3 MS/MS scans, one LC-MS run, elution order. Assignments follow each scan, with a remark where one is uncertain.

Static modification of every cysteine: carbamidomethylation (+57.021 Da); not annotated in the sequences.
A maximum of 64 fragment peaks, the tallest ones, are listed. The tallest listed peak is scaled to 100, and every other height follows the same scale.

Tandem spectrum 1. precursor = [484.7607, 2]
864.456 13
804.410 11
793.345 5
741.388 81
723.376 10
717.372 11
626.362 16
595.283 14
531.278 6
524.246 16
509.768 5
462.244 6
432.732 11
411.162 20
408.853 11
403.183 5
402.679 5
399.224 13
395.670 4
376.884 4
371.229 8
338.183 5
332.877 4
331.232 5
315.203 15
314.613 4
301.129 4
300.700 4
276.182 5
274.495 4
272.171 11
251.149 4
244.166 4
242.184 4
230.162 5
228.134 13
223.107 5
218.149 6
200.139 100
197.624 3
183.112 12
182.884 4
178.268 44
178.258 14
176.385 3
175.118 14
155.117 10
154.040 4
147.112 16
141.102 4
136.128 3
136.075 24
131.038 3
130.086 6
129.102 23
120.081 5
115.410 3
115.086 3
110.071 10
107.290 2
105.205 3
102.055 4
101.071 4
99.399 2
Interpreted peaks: imm(H) at 110.071, y(1)-H2O at 129.102, y(1)-NH3 at 130.086, y(1) at 147.112, y(2)-H2O at 200.139, y(2) at 218.149, y(3) at 331.232, b(4) at 411.162, b(8)-H2O at 804.410
Top candidate: DAHSNLLAK [outside chance, 30%]; or IGGDPGLSPR [outside chance, 15%]
Precursor neutral mass: 967.507 Da

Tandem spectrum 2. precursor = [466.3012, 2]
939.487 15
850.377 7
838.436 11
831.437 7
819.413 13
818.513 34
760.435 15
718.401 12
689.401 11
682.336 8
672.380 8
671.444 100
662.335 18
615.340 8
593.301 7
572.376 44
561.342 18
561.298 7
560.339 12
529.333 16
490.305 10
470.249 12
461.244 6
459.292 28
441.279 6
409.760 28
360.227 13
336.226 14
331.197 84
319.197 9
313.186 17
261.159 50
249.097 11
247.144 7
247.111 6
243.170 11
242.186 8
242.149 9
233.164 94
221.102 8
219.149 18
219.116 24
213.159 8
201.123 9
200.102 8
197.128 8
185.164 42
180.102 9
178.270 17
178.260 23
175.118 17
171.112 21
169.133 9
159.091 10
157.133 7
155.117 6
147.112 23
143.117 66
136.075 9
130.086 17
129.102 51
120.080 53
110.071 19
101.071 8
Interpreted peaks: none
Top candidate: no confident match
Precursor neutral mass: 930.588 Da

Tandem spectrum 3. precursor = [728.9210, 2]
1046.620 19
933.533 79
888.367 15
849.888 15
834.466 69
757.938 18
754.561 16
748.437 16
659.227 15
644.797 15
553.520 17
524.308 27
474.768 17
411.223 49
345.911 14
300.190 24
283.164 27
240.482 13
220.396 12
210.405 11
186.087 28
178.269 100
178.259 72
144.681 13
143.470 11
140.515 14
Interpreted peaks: none
Top candidate: unassigned
Precursor neutral mass: 1455.827 Da

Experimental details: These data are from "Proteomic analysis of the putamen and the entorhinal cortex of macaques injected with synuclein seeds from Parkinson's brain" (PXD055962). Proteolytic enzyme: trypsin. Acquired on Orbitrap Fusion Lumos with HCD.